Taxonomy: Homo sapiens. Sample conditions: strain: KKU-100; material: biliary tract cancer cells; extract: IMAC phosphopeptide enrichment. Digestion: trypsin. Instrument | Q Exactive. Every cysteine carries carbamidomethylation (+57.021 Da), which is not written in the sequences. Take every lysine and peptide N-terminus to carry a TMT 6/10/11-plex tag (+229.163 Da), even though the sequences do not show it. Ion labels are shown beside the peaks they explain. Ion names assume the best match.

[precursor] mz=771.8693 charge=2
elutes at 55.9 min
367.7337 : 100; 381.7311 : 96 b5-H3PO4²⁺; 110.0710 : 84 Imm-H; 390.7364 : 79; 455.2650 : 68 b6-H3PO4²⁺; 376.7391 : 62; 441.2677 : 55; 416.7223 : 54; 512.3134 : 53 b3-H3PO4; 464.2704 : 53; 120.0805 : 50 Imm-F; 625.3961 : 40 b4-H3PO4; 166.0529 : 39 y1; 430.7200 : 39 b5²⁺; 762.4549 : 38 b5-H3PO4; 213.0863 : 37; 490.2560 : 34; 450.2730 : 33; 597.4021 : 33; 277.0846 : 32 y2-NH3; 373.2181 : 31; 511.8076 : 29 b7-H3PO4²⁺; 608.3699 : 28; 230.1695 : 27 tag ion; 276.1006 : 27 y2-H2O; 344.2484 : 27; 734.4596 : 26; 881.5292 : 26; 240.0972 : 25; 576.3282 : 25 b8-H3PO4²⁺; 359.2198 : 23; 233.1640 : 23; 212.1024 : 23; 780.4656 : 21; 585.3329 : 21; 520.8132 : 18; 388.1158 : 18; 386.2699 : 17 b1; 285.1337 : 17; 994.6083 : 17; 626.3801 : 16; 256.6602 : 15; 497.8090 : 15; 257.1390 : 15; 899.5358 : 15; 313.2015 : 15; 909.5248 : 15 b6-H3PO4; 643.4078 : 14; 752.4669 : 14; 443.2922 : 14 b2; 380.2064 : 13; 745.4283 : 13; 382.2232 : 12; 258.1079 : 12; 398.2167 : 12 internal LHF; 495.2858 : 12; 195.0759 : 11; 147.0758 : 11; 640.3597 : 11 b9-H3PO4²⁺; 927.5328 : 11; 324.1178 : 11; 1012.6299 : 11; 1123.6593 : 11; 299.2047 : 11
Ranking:
* RGS[Phospho]LHFIEQM[Oxidation], probability 99%
Modifications: phosphorylation on S3 and oxidation on M10
Calculated monoisotopic mass: 1541.7265 Da
Bond coverage: 4 of 9
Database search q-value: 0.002
Protein's organism: Homo sapiens
Measured neutral mass: 1541.724 Da
Order not shown by the fragments: S3-H5, F6-Q9